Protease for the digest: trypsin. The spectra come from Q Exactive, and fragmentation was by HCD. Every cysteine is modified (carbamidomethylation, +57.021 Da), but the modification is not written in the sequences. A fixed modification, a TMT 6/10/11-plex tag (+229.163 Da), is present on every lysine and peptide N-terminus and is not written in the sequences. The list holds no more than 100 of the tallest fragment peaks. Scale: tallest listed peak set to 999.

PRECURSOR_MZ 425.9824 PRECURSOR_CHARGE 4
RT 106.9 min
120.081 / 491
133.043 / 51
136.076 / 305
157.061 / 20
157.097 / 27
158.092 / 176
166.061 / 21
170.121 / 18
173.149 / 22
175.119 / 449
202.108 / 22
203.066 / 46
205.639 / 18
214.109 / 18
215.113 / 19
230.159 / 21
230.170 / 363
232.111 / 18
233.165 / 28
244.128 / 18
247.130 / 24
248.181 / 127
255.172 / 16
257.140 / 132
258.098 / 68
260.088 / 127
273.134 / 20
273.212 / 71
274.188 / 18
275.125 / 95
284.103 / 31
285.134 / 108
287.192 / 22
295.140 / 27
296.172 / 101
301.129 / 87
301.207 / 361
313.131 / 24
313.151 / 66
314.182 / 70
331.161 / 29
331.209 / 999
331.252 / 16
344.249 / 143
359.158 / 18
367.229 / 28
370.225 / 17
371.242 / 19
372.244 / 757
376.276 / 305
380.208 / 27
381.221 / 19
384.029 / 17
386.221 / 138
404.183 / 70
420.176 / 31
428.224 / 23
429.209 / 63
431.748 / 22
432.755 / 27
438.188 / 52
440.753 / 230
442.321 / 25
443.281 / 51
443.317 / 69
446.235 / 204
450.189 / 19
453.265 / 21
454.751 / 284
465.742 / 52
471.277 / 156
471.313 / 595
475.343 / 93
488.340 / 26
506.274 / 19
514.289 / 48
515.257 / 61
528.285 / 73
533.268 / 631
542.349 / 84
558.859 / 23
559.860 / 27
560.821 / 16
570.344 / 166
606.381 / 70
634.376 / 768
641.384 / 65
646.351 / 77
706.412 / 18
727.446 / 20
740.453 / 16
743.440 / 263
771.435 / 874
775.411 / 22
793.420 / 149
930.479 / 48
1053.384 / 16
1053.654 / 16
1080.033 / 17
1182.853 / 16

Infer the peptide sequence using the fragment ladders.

The precursor's neutral mass is 1699.900 Da, given m/z 425.9824 and charge 4+.

y-ion series, C-terminus onward, starting at 19.018 (water plus a proton):
y1 175.119: +156.101 = R
y2 274.188: +99.069 = V
y3 331.209: +57.021 = G
y4 446.235: +115.026 = D
y5 533.268: +87.033 = S
y6 646.351: +113.083 = L/I
y7 793.420: +147.069 = F
y8 930.479: +137.059 = H
Step from the final y ion to the whole peptide (MH+): 770.43 = unidentified residues

For the b series, read from the N-terminus and start from a proton (1.007):
b1 301.207: +300.200 = A with the terminal +229.16
b2 372.244: +71.037 = A
b3 471.313: +99.069 = V
b4 634.376: +163.063 = Y
b5 771.435: +137.059 = H

The sequence assigned to this spectrum is AAVYHHFISDGVR, and its computed mass is 1699.900 Da. The steps do not tell L from I, so the letters chosen there are not shown by the ladders.

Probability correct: 0.99
Fragment assignments: 120.081: F immonium; 136.076: Y immonium; 157.097: int(GV); 158.092: y1-NH3; 175.119: y1; 203.066: int(SD); 230.170: intact tag; 247.130: int(HH-CO); 257.140: int(HF-CO); 260.088: int(SDG); 273.134: int(YH-CO); 273.212: a1; 274.188: y2; 275.125: int(HH); 285.134: int(HF); 301.129: int(YH); 301.207: b1; 314.182: y3-NH3; 331.209: y3; 344.249: a2; 359.158: int(SDGV); 372.244: b2; 386.221: b5(2+); 428.224: y4-H2O; 429.209: y4-NH3; 438.188: int(YHH); 443.317: a3; 446.235: y4; 454.751: b6(2+); 465.742: y8(2+); 471.313: b3; 515.257: y5-H2O; 528.285: b7(2+); 533.268: y5; 606.381: a4; 634.376: b4; 646.351: y6; 743.440: a5; 771.435: b5; 775.411: y7-H2O; 793.420: y7; 930.479: y8